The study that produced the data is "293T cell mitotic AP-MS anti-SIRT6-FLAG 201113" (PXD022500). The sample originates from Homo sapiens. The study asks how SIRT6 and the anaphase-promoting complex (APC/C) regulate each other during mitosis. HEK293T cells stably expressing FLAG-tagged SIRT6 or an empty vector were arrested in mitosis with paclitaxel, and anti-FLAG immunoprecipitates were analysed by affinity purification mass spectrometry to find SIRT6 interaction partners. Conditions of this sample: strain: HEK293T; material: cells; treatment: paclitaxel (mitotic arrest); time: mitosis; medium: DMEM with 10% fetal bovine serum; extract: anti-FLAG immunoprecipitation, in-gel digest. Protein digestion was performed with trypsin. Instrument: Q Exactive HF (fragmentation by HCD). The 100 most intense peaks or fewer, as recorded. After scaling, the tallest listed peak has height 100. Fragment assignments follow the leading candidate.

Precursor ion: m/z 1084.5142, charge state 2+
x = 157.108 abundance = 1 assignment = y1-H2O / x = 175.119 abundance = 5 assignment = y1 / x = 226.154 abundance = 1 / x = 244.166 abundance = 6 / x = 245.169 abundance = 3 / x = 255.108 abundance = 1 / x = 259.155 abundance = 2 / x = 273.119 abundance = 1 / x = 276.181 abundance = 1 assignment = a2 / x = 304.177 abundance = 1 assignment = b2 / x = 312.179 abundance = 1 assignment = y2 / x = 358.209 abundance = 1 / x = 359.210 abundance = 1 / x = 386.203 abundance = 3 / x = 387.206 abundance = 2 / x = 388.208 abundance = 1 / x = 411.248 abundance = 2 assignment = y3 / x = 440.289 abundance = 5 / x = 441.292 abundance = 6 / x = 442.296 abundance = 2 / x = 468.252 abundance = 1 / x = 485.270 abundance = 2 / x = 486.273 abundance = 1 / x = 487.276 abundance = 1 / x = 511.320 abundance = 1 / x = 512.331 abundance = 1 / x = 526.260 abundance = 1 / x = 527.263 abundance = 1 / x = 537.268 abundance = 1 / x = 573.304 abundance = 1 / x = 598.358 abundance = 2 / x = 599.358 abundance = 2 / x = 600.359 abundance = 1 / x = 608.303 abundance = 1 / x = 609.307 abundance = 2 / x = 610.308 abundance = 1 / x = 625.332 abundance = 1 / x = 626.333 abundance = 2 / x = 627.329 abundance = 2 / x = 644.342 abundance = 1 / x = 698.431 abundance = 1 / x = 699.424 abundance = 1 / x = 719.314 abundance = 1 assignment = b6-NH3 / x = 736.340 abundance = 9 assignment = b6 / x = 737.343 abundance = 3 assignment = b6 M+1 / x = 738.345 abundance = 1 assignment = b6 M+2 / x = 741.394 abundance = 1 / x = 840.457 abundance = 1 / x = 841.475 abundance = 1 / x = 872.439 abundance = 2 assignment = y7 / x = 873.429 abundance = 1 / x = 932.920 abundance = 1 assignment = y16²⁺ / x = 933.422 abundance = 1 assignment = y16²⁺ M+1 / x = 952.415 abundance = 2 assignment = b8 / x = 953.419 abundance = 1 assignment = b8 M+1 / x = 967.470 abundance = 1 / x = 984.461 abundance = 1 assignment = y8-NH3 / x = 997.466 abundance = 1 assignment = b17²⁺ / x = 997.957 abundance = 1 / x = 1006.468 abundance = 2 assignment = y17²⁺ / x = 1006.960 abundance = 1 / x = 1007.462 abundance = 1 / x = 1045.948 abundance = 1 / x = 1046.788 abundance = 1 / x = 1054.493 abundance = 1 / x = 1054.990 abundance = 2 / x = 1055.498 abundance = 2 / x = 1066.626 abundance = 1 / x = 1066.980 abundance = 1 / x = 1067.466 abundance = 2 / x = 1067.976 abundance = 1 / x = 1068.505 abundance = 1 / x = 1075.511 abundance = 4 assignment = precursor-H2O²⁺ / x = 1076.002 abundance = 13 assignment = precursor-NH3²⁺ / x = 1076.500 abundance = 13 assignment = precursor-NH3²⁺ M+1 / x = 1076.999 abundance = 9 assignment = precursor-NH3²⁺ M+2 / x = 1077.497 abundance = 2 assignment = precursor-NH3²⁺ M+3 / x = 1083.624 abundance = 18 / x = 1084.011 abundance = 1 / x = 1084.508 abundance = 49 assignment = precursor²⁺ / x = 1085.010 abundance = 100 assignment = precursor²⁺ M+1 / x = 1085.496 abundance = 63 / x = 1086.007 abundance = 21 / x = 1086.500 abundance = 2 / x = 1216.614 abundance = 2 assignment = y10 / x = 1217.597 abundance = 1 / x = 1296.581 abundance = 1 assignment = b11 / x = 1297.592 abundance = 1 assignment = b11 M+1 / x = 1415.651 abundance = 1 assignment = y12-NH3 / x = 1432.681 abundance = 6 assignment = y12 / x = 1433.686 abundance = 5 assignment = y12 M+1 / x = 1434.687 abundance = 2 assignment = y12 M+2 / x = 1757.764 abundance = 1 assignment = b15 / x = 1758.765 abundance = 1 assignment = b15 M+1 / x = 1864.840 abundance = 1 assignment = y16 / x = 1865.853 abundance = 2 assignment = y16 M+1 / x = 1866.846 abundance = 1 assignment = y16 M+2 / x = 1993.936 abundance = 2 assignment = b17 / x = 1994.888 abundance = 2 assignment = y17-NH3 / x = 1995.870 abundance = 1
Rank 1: RFPGYDSESKEFNAEVHR
Conf.: 99%
PTMs: none
Calculated mass: 2167.0083 Da
Precursor mass error: +2.6 ppm
Share of listed intensity explained: 57%
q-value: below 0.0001
Stretches of unproven order: P3-D6, S7-E8, S9-E11, F12-E15